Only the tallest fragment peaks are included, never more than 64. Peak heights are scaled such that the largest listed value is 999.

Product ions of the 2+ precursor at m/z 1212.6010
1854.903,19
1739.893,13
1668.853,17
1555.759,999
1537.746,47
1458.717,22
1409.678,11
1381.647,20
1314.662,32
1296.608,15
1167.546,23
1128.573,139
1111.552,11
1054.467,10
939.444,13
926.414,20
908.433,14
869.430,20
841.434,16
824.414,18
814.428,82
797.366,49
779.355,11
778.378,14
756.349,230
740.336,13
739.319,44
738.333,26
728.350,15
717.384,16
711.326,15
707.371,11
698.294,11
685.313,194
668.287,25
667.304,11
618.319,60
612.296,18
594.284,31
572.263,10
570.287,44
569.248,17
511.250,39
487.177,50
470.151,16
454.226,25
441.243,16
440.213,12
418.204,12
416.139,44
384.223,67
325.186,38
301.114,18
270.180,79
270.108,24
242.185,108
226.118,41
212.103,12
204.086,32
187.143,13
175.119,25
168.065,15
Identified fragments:
175.119: y1
418.204: y3
618.319: y5
717.384: y6
1128.573: y9
1314.662: y10
1458.717: y12
1555.759: y13
778.378: y13²⁺
1668.853: y14
1739.893: y15
1854.903: y16
270.180: b2
384.223: b3
441.243: b4
570.287: b5
685.313: b6
756.349: b7
869.430: b8
1296.608: b12
1111.552: y9-NH3
1537.746: y13-H2O
667.304: b6-H2O
668.287: b6-NH3
738.333: b7-H2O
739.319: b7-NH3
242.185: a2
728.350: a7
841.434: a8
301.114: internal-NGE
416.139: internal-NGED
711.326: internal-PGSWPW
Best candidate: (+57.02)-IVNGEDAIPGSWPWQVSLQDR - moderate

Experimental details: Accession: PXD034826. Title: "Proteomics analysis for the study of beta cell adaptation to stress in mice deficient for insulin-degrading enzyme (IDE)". The biological source of the sample is Mus musculus. The sample: strain: NOD; material: pancreatic islets. Peptides were generated by digestion with trypsin. Data acquired on timsTOF. The peak lists were processed by MaxQuant, which moves fragments of known charge to their 1+ m/z.